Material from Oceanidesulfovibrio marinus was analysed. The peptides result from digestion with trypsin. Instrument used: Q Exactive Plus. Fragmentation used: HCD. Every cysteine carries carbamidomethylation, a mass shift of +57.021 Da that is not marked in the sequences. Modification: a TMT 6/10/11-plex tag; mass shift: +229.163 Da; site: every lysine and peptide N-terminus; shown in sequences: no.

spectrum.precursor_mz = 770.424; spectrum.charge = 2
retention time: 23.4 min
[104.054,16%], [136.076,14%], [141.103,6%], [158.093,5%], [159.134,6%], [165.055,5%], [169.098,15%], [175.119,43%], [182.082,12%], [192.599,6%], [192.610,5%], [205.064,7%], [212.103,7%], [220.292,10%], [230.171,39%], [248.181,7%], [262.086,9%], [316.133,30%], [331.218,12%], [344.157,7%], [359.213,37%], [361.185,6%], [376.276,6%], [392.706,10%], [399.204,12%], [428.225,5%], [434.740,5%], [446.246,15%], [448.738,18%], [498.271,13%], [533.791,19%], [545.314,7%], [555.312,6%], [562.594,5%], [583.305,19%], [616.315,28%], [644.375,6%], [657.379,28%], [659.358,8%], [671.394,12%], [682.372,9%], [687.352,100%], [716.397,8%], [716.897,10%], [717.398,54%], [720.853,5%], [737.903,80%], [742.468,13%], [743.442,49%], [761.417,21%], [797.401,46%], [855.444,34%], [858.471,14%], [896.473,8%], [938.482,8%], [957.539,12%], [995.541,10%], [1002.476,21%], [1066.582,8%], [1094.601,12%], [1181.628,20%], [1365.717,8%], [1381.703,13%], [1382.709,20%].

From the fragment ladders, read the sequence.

Charge 2+ and m/z 770.424 put the neutral mass of the precursor at 1538.833 Da.

Starting from water plus a proton (19.018), the y series reads from the C-terminus:
y1 175.119: +156.101 = R
y ion 361.185: +186.066 = a gap that may be W, or A + D, or E + G (this step gives no order)
y ion 644.375: +283.190 = a stretch that the mass alone does not identify
y ion 743.442: +99.067 = V
y ion 858.471: +115.029 = D
y ion 957.539: +99.068 = V
y ion 1094.601: +137.062 = H
y ion 1181.628: +87.027 = S
Last y -> MH+ (whole peptide): 358.21 = E with the terminal +229.16

Stepping through the b ions from the N-terminus, beginning from a proton (1.007):
b1 359.213: +358.206 = E with the terminal +229.16
b2 446.246: +87.033 = S
b3 583.305: +137.059 = H
b4 682.372: +99.067 = V
b5 797.401: +115.029 = D
b6 896.473: +99.072 = V
b7 995.541: +99.068 = V
b8 1066.582: +71.041 = A
b ion 1365.717: +299.135 = a stretch that the mass alone does not identify
From the end of the b ladder to the whole peptide (MH+, less water): 156.11 = R

b 1066.582 plus y 361.185 differs from the neutral mass plus two protons by 113.08 = L/I

Result: ESHVDVVAL<gap 186.066>R, incomplete where a mass is shown. Read L as L or I.

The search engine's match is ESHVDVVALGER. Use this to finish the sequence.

186.066: GE, 186.064 by calculation
The whole peptide comes to 1538.826 Da, against 1538.833 measured.

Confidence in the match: 99%
Marked peaks:
* 158.093 = y(1)-NH3
* 175.119 = y(1)
* 230.171 = tag ion
* 331.218 = a(1)
* 344.157 = y(3)-NH3
* 359.213 = b(1)
* 361.185 = y(3)
* 446.246 = b(2)
* 448.738 = b(6)(2+)
* 498.271 = b(7)(2+)
* 533.791 = b(8)(2+)
* 555.312 = a(3)
* 583.305 = b(3)
* 644.375 = y(6)
* 682.372 = b(4)
* 743.442 = y(7)
* 761.417 = precursor-H2O(2+)
* 797.401 = b(5)
* 858.471 = y(8)
* 896.473 = b(6)
* 957.539 = y(9)
* 995.541 = b(7)
* 1066.582 = b(8)
* 1094.601 = y(10)
* 1181.628 = y(11)
* 1365.717 = b(11)